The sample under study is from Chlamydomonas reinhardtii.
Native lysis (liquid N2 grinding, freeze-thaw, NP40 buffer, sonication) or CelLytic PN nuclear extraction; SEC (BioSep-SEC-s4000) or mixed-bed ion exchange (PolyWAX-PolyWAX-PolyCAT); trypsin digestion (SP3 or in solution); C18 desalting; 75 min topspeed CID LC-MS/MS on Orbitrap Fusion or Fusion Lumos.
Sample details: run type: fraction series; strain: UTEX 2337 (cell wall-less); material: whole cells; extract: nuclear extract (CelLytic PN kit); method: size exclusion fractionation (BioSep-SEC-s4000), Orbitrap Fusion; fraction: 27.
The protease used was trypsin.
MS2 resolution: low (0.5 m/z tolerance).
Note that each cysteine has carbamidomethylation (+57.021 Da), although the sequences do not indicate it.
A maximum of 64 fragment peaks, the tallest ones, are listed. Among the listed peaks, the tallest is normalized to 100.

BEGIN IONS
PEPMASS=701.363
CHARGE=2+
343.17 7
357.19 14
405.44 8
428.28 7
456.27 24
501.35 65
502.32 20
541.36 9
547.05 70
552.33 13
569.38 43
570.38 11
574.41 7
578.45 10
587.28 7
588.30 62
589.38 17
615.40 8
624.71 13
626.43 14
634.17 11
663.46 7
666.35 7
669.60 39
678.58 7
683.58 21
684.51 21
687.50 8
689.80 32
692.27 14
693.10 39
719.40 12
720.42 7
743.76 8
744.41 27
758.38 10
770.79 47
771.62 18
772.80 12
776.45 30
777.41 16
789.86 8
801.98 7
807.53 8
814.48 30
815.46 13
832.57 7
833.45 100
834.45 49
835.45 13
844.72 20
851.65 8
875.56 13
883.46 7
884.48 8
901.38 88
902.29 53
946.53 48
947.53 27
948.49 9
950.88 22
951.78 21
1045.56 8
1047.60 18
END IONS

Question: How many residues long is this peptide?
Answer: Peptide length = 13 residues.

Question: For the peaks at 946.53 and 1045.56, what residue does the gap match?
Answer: The gap is 99.03, which matches valine (V), residue mass 99.07.

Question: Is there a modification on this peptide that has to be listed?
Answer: No, nothing to report.

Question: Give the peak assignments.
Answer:
y(4) 501.35
y(5) +S 588.30
y(6) +M 719.40
y(7) +G 776.45
y(8) +G 833.45
y(9) +L 946.53
y(10) +V 1045.56
y(11)++ +Q 587.28
b(3) +LDQ 357.19
b(4) +V 456.27
b(5) +L 569.38
b(6) +G 626.43
b(8) +GM 814.48
b(9) +S 901.38
y(7)-H2O 758.38
b(5)-NH3 552.33
b(7)-NH3 666.35
b(9)-H2O 883.46
b(9)-NH3 884.48
a(4) 428.28
a(5) 541.36
precursor-H2O++ 692.27
y(4) M+1 502.32
y(5) M+1 589.38
y(6) M+1 720.42
y(7) M+1 777.41
y(8) M+1 834.45
b(9) M+1 902.29
y(9) M+1 947.53

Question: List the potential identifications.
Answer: LDQVLGGMSPTQR 99%

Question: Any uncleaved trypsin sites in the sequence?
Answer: Zero missed sites.

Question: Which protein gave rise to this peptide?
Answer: Uncharacterized protein (CHLRE_06g280050v5, A0A2K3DPK1), residues 1058 to 1070.

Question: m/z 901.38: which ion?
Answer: At m/z 901.38 the ion is b(9), which denotes the first 9 residues (LDQVLGGMS), charge 1+.